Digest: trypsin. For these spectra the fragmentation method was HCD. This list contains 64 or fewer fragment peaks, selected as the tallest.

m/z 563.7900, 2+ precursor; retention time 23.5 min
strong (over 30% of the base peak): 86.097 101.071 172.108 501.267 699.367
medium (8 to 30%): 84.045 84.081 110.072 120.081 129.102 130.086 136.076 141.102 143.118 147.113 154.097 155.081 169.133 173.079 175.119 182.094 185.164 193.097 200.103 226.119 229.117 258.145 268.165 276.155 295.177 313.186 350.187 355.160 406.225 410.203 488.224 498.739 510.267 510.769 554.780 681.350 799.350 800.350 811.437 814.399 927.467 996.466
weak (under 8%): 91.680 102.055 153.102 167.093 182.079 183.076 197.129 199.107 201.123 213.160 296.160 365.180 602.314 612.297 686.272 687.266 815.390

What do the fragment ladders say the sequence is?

From precursor m/z 563.7900 and charge 2+, the neutral mass comes to 1125.565 Da.

y series (read from the C-terminus; start 19.018, water plus a proton):
y1 147.113: +128.095 = K
y2 276.155: +129.042 = E
y4 501.267: +225.112 = possibly P + Q
y5 602.314: +101.047 = T
y6 699.367: +97.053 = P
y7 814.399: +115.032 = D
What remains between the final y ion and the whole peptide (MH+)? 312.17 = a gap of unknown composition

b series (read from the N-terminus; start 1.007, a proton):
b2 200.103: +199.096 = possibly A + Q
b3 313.186: +113.083 = L/I

From these steps alone: {199.096}LDPT{225.112}EK. Any L could be I.

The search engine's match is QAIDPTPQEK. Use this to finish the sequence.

199.096: QA, 199.096 by calculation
225.112: PQ, 225.111 by calculation
Total: 1125.567 Da calculated, 1125.565 Da from the precursor.

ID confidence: 0.90
Runners-up: QALDPTPQEK (0.10)
Explained peaks under the best match: y1 at 147.113 | y2 at 276.155 | y4 at 501.267 | y5 at 602.314 | y6 at 699.367 | y6++ at 350.187 | y7 at 814.399 | b2 at 200.103 | b3 at 313.186 | y1-H2O at 129.102 | y1-NH3 at 130.086 | y2-H2O at 258.145 | y6-H2O at 681.350 | b2-H2O at 182.094 | b2-NH3 at 183.076 | b3-H2O at 295.177 | b3-NH3 at 296.160 | b4-H2O at 410.203 | a1 at 101.071 | a2 at 172.108 | precursor-H2O++ at 554.780 | internal PT at 199.107 | internal ID-CO at 201.123 | internal PQ at 226.119 | internal ID at 229.117 | internal PQE at 355.160 | E-H2O immonium at 84.045 | K-NH3 immonium at 84.081 | L/I immonium at 86.097 | E immonium at 102.055